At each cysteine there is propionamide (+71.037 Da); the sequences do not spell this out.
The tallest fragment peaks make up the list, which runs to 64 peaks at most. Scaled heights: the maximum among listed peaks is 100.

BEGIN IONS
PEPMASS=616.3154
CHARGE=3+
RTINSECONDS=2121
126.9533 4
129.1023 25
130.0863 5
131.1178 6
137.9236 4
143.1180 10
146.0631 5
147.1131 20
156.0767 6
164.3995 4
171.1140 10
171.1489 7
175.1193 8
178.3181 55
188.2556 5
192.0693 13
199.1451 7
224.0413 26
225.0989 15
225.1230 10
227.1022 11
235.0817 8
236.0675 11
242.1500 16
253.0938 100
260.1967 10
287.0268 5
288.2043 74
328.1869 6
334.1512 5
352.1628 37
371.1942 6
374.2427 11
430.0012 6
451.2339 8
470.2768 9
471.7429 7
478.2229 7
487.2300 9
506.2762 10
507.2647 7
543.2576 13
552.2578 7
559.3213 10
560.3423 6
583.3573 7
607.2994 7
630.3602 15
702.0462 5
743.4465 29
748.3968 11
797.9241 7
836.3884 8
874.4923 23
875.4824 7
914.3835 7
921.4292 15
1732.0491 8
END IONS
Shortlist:
1. DHVVVDGNHMLAGQNLK - 99%
Monoisotopic mass: 1845.9156 Da; Explained intensity: 51%; Cleavages seen: 11 of 16; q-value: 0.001; Specificity: one end was not made by the enzyme; Order taken from the database: D1-H2, V5-N8, G13-Q14
Matched peaks: [(147.1131, "y1"), (260.1967, "y2"), (374.2427, "y3"), (559.3213, "y5"), (630.3602, "y6"), (743.4465, "y7"), (874.4923, "y8"), (506.2762, "y9 2+"), (748.3968, "y14 2+"), (797.9241, "y15 2+"), (253.0938, "b2"), (352.1628, "b3"), (451.2339, "b4"), (836.3884, "b8"), (487.2300, "b9 2+"), (129.1023, "y1-H2O"), (130.0863, "y1-NH3"), (235.0817, "b2-H2O"), (334.1512, "b3-H2O"), (478.2229, "b9-H2O 2+"), (225.0989, "a2"), (171.1489, "int. VV-CO"), (199.1451, "int. VV"), (242.1500, "int. LAG"), (371.1942, "int. VVDG")]

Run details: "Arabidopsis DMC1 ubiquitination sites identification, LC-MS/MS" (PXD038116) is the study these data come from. Recorded for this sample: organism: Arabidopsis thaliana; material: recombinant DMC1 protein purified from Escherichia coli; treatment: in vitro ubiquitination assay. Proteolysis was carried out with trypsin. Note that the instrument was Orbitrap Fusion Lumos.